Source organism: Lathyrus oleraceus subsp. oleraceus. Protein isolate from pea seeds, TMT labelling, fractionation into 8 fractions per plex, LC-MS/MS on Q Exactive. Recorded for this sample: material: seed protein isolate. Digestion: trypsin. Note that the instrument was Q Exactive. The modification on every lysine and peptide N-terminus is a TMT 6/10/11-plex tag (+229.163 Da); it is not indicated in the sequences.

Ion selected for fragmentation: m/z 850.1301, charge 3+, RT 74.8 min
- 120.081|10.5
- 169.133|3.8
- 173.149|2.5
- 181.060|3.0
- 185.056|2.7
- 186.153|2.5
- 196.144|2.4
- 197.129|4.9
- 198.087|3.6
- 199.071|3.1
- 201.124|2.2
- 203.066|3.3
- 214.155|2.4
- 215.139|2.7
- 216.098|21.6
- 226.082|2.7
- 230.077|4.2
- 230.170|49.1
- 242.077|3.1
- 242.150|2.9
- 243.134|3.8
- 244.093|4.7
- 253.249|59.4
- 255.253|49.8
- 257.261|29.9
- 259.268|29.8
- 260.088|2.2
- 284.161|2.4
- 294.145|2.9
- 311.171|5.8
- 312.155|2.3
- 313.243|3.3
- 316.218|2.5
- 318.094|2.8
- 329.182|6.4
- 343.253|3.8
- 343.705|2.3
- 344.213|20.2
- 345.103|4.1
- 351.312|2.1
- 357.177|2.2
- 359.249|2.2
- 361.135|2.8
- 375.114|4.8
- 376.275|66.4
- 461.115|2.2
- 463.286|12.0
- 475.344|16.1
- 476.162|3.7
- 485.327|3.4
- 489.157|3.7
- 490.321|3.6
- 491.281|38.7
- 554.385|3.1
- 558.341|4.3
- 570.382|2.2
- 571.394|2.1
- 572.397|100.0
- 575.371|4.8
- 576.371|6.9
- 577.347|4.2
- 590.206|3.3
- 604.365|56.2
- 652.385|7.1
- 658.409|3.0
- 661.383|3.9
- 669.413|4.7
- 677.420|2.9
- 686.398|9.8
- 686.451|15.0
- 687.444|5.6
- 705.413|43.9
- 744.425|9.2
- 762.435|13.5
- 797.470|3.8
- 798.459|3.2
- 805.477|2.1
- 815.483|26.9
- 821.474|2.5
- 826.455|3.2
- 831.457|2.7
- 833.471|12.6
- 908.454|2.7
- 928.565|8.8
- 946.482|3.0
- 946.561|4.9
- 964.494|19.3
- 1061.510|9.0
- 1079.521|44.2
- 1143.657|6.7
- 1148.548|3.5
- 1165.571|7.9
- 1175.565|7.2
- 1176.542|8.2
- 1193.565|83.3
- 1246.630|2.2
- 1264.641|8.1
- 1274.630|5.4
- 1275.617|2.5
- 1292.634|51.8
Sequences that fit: no reliable match